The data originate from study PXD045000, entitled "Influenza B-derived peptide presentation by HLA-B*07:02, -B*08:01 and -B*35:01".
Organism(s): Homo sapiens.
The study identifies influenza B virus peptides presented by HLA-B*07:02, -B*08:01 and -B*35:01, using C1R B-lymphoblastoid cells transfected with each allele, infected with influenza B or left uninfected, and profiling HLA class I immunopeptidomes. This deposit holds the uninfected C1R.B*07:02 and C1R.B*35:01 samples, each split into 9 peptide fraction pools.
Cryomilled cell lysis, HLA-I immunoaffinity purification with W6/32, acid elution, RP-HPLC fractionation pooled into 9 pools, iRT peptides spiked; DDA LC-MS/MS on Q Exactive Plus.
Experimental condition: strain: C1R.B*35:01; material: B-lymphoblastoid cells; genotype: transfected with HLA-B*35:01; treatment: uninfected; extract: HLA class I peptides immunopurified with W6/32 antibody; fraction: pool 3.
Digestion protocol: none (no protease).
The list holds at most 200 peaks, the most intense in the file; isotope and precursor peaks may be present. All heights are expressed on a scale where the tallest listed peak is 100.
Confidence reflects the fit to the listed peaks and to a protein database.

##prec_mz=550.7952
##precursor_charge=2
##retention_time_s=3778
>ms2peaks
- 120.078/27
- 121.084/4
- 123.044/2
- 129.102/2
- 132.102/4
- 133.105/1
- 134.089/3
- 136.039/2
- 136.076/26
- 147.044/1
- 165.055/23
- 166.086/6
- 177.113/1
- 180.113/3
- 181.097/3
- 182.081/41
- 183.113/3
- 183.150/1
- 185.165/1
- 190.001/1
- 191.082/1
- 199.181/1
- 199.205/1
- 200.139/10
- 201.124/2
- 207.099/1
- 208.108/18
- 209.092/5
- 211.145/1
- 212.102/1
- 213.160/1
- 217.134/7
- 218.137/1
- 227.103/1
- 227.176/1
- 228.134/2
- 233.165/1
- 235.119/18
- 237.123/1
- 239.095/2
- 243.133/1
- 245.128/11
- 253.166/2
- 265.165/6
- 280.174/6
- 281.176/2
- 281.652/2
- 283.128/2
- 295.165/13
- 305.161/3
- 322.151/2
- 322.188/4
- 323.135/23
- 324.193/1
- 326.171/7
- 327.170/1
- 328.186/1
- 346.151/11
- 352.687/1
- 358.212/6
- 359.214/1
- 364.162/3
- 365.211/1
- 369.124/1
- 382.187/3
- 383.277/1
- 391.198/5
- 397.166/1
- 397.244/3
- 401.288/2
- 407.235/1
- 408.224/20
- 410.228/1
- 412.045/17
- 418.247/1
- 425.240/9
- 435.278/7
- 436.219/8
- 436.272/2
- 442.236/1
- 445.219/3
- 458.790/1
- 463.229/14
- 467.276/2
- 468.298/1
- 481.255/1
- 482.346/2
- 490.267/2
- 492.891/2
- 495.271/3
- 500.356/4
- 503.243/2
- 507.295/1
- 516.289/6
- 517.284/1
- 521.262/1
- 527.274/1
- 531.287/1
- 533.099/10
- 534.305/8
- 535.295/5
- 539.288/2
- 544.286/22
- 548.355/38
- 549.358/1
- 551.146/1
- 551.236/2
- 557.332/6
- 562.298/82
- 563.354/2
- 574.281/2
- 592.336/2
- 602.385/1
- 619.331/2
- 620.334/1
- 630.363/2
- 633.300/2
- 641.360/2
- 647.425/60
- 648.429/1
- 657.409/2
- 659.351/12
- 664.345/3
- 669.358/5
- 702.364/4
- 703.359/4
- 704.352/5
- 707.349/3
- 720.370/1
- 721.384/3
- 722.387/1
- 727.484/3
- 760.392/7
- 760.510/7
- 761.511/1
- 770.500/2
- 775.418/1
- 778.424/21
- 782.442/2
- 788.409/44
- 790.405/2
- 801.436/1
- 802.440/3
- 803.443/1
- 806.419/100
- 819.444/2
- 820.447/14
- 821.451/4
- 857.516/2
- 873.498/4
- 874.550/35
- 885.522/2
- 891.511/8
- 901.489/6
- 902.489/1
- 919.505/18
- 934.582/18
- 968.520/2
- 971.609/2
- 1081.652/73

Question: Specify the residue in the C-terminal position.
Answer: It is tyrosine (Y).

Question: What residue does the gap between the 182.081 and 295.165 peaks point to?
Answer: The distance between the peaks is 113.084, which fits the residue mass of leucine or isoleucine (L/I), 113.084.

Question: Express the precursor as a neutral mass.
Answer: (m/z − 1.00728) × 2 = 1099.576 Da.

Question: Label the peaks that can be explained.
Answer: 182.081 -> y1 +Y | 295.165 -> y2 +L | 442.236 -> y3 +F | 539.288 -> y4 +P | 235.119 -> b2 +HP | 364.162 -> b3 +E | 463.229 -> b4 +V | 562.298 -> b5 +V | 281.652 -> b5 2+ | 659.351 -> b6 +P | 806.419 -> b7 +F | 919.505 -> b8 +L | 346.151 -> b3-H2O | 445.219 -> b4-H2O | 544.286 -> b5-H2O | 788.409 -> b7-H2O | 901.489 -> b8-H2O | 534.305 -> a5 | 778.424 -> a7 | 891.511 -> a8 | 209.092 -> internal-PE-H2O | 217.134 -> internal-PF-CO | 227.103 -> internal-PE | 245.128 -> internal-PF | 326.171 -> internal-PEV | 328.186 -> internal-EVV | 358.212 -> internal-PFL | 425.240 -> internal-PEVV | 669.358 -> internal-PEVVPF | 136.076 -> immonium Y | 218.137 -> internal-PF-CO M+1 | 359.214 -> internal-PFL M+1 | 902.489 -> b8-H2O M+1

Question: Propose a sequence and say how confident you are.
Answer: HPEVVPFLY
Confidence in the match: 99%
Likely co-fragmented peptide: QPNIVIIRF [z=2] - 166.086 -> y1 | 322.188 -> y2 | 548.355 -> y4 | 647.425 -> y5 | 760.510 -> y6 | 874.550 -> y7 | 934.582 -> b8 | 971.609 -> y8